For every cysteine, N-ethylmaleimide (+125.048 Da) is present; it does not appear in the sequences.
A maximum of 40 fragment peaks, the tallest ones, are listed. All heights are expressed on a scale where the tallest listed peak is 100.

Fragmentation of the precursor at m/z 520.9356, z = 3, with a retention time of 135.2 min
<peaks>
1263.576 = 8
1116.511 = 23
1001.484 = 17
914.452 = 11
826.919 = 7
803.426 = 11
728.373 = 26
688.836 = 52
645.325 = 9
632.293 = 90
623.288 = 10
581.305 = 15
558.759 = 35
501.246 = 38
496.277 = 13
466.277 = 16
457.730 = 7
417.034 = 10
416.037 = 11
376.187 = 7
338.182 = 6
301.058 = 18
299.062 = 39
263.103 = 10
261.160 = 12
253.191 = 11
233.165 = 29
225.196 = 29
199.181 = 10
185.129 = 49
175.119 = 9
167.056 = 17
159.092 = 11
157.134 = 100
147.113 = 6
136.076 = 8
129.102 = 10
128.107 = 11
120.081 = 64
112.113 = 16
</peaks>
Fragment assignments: 175.119: y1, 338.182: y2, 466.277: y3, 581.305: y4, 728.373: y5, 914.452: y6, 457.730: y6(2+), 1001.484: y7, 501.246: y7(2+), 1116.511: y8, 558.759: y8(2+), 1263.576: y9, 632.293: y9(2+), 688.836: y10(2+), 185.129: b2, 623.288: y9-H2O(2+), 157.134: a2, 233.165: IF-CO internal, 261.160: IF internal, 263.103: FD internal, 376.187: IFD internal, 120.081: imm. F, 136.076: imm. Y, 159.092: imm. W
Peptide candidates: {"ALIFDSWFDKYR": 0.99}
Modifications: none; Calculated monoisotopic mass: 1559.7773 Da; Precursor error: +4.9 ppm; Cleavages seen: 10 of 11; Precursor neutral mass: 1559.785 Da; Order not shown by the fragments: A1-L2

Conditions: Organism: Drosophila melanogaster. Sample details: strain: S2R+; material: cells; silac mix: Hakai knockdown (heavy) vs lacZ control knockdown (light), forward. Digested with trypsin. Data were collected with HCD fragmentation on Q Exactive Plus.